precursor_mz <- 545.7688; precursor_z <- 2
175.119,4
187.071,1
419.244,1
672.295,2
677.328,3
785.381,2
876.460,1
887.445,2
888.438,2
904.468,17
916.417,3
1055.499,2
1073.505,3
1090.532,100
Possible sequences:
  REQEELMR, probability 0.90
Formula: C43H75N15O16S
Calculated monoisotopic mass: 1089.5237 Da
Protein match: Intersectin-1-like isoform X1 (LOC113491637, A0A7E5V896)
Location: 517-524
Neutral mass: 1089.523 Da
Order taken from the database: R1-Q3
Ion assignments: y1 175.119; y3 419.244; y5 677.328; b5 672.295; b6 785.381; b7 916.417; p 1090.532

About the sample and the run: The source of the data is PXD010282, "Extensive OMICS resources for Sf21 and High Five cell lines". Organisms in this study: Spodoptera frugiperda and Trichoplusia ni. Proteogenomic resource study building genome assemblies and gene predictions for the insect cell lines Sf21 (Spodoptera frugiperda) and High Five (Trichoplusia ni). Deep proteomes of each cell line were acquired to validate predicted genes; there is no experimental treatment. The sample: strain: High Five; material: cells; extract: tryptic peptides, high pH reversed-phase prefractionated; method: MaxQuant Andromeda peak list, HCD FTMS. Proteolytic enzyme: trypsin. Note that fragments of known charge are reported as if singly charged.